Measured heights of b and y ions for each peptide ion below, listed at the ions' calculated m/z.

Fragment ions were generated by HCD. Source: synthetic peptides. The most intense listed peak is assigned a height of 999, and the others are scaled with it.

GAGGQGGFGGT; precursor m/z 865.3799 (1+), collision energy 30
186.087 414 b3
243.109 999 b4
371.167 366 b5
381.177 475 y4
428.189 390 b6
485.210 341 b7
495.220 962 y6
623.278 329 y7
632.279 609 b8
737.321 341 y9
746.322 414 b10

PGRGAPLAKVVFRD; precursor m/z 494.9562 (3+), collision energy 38
134.045 50 y1
155.081 10 b2
220.124 240 b5 2+
268.651 539 b6 2+
290.146 40 y2
325.193 90 b7 2+
360.711 30 b8 2+
368.204 20 b4
382.227 70 y6 2+
424.759 40 b9 2+
437.214 230 y3
439.241 410 b5
474.293 140 b10 2+
522.814 10 y9 2+
523.827 20 b11 2+
536.294 809 b6
635.351 999 y5
649.378 400 b7
720.415 480 b8
763.446 260 y6
834.483 190 y7
848.510 70 b9
947.567 20 y8

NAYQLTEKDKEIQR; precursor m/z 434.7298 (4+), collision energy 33
175.119 357 y1
186.087 157 b2
208.634 29 y3 2+
303.178 400 y2
337.203 128 y5 2+
349.151 43 b3
382.875 171 y9 3+
394.717 128 y6 2+
416.262 557 y3
420.570 128 y10 3+
458.764 571 y7 2+
463.256 71 y11 3+
517.611 57 y12 3+
521.267 43 b13 3+
523.285 385 y8 2+
545.304 571 y4
573.809 999 y9 2+
630.351 771 y10 2+
673.399 342 y5
694.381 157 y11 2+
775.912 29 y12 2+
781.396 43 b13 2+
788.426 414 y6
916.521 128 y7
1045.564 71 y8
1146.611 57 y9

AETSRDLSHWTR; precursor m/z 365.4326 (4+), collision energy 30
175.119 180 y1
201.087 100 b2
276.167 260 y2
300.156 300 y4 2+
343.672 70 y5 2+
386.532 50 y9 3+
400.214 60 y6 2+
420.214 350 y10 3+
457.728 30 y7 2+
462.246 999 y3
579.294 110 y9 2+
599.305 210 y4
629.818 80 y10 2+
686.337 100 y5
914.448 10 y7

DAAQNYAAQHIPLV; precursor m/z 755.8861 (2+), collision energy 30
118.086 70 y1
187.071 589 b2
231.170 110 y2
258.108 430 b3
328.223 999 y3
386.167 180 b4
441.307 120 y4
500.210 110 b5
535.736 80 b10 2+
578.366 100 y5
663.273 170 b6
706.425 80 y6
777.462 160 y7
848.499 270 y8
1011.562 190 y9
1070.465 290 b10
1125.605 300 y10
1183.549 290 b11

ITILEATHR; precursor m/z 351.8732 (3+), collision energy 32
156.593 20 y2 2+
175.119 589 y1
207.116 20 y3 2+
215.139 549 b2
242.635 20 y4 2+
312.178 160 y2
328.223 30 b3
363.698 50 y6 2+
413.226 190 y3
484.263 699 y4
613.305 899 y5
726.389 999 y6
839.473 20 y7

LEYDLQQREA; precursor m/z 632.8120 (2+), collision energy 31
243.134 480 b2
375.199 140 y3
503.257 230 y4
521.224 80 b4
631.316 400 y5
744.400 559 y6
859.427 519 y7
1022.490 999 y8
1151.533 250 y9

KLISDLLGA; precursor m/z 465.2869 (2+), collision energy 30
147.076 999 y2
242.186 20 b2
260.160 100 y3
355.270 120 b3
420.763 10 b8 2+
442.302 20 b4
557.329 200 b5
670.413 879 b6
783.497 559 b7
840.519 120 b8

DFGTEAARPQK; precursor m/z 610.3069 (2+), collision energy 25
147.113 90 y1
263.103 290 b2
275.171 10 y2
320.124 140 b3
372.224 290 y3
400.225 40 y7 2+
421.172 190 b4
424.698 10 b8 2+
450.749 190 y8 2+
479.259 799 y9 2+
528.325 190 y4
537.254 20 b10 2+
550.214 100 b5
552.793 999 y10 2+
599.362 320 y5
621.251 90 b6
670.399 529 y6
692.289 40 b7
799.442 549 y7
848.390 270 b8
900.490 150 y8
957.511 529 y9
1073.501 110 b10

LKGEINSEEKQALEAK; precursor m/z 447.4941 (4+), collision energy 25
147.113 100 y1
214.629 10 b4 2+
218.150 310 y2
230.642 40 y4 2+
242.186 80 b2
266.160 10 y5 2+
271.171 20 b5 2+
328.192 80 b6 2+
330.190 40 y6 2+
347.193 200 y3
371.708 20 b7 2+
378.200 60 y10 3+
394.237 50 y7 2+
416.214 20 y11 3+
428.250 260 b4
443.233 340 b12 3+
458.759 280 y8 2+
460.277 190 y4
523.280 150 y9 2+
531.314 180 y5
541.334 180 b5
547.621 40 b15 3+
558.628 140 y15 3+
564.798 40 b10 2+
566.796 999 y10 2+
623.817 380 y11 2+
628.828 40 b11 2+
655.377 60 b6
659.372 90 y6
664.346 90 b12 2+
680.359 40 y12 2+
742.409 20 b7
787.467 30 y7
916.510 20 y8
1000.495 10 b9